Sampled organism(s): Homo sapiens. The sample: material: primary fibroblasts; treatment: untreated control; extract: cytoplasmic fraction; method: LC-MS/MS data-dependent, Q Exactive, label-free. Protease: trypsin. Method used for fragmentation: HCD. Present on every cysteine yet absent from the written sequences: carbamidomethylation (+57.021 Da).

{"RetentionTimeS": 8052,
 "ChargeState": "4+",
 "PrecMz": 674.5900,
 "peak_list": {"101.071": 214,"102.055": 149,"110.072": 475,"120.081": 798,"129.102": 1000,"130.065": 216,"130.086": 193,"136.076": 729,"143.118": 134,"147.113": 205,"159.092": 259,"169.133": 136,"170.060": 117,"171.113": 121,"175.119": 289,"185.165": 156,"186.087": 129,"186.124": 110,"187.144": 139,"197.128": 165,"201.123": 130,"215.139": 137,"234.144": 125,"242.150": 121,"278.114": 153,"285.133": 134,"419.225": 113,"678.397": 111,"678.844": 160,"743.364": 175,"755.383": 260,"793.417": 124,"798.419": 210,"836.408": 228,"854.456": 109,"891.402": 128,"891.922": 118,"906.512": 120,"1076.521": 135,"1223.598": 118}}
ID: LQFHTGAVQ(+0.98)GYGLVFGKEDLDNASK 0.75; alternatively LQFHTGAVQGYGLVFGKEDLDNASK at M+1 0.10
Protein: Tensin-3 (TNS3, Q68CZ2)
Organism: Homo sapiens
Neutral mass: 2694.331 Da
Ion assignments for the first candidate:
imm. Q: 101.071
imm. E: 102.055
imm. H: 110.072
imm. F: 120.081
y1-H2O: 129.102
y1-NH3: 130.086
imm. Y: 136.076
int. AV-CO: 143.118
y1: 147.113
int. AV: 171.113
int. NA: 186.087
int. GK: 186.124
y2: 234.144
b2: 242.150
int. GYG: 278.114
int. FH: 285.133
y4: 419.225
b7: 755.383
b8: 854.456
y8: 891.402
y10: 1076.521
y11: 1223.598